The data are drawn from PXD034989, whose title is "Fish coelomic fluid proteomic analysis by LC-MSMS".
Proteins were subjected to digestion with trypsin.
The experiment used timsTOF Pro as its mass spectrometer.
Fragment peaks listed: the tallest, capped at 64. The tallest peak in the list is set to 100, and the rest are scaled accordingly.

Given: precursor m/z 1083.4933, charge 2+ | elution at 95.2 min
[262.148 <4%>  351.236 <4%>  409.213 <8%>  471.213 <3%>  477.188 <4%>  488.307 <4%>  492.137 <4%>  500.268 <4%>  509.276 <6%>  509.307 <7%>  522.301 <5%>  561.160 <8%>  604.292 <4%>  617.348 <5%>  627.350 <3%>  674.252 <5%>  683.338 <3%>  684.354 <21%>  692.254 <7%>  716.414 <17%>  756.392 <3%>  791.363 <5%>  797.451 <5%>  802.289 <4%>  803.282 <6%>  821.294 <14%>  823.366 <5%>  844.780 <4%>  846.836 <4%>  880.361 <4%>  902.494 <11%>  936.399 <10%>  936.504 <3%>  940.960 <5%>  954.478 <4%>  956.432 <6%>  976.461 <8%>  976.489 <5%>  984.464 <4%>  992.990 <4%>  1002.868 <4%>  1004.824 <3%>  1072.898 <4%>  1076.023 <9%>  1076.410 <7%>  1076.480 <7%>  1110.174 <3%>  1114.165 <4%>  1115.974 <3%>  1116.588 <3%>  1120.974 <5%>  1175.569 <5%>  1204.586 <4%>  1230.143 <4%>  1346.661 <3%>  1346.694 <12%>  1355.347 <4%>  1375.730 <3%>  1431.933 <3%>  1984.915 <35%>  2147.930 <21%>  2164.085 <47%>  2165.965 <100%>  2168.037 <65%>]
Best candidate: ESC[+57.0215]NSLEDESLWVEDLLK (fairly high)
Formula: C92H144N22O36S; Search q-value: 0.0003; Neutral mass: 2164.972 Da; Stretches of unproven order: E1-E7, D8-L11, D15-K18
Peak annotations: 488.307 y4; 561.160 b5-17; 617.348 y5; 716.414 y6; 803.282 b7-17; 902.494 y7; 1346.694 y11